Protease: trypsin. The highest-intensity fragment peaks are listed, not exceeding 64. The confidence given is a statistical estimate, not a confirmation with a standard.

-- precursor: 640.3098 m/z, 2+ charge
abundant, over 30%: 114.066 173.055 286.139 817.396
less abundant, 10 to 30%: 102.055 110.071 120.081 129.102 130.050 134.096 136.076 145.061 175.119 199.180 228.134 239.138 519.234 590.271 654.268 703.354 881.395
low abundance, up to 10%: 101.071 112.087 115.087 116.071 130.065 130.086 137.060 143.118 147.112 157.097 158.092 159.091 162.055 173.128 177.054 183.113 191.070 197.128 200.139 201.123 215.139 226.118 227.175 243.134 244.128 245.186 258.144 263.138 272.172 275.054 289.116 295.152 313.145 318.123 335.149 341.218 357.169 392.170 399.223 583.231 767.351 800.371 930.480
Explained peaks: 175.119: y1 | 335.149: y2 | 583.231: y4 | 654.268: y5 | 767.351: y6 | 881.395: y7 | 173.055: b1 | 286.139: b2 | 399.223: b3 | 158.092: y1-NH3 | 318.123: y2-NH3 | 519.234: y4-CH4SO | 590.271: y5-CH4SO | 703.354: y6-CH4SO | 817.396: y7-CH4SO | 930.480: y8-CH4SO | 145.061: a1 | 258.144: a2 | 341.218: internal-LIN | 102.055: Imm-E | 112.087: Imm-R-NH3
Leading candidate: [+43.0058]-ELINLATM[+15.9949]C[+57.0215]R
Assignment confidence: 0.90
Calculated mass: 1278.6060 Da | Explained intensity: 49% | Backbone bonds with an ion: 8 of 9 | Precursor neutral mass: 1278.605 Da | Order not fixed by the main ion series: T7-M8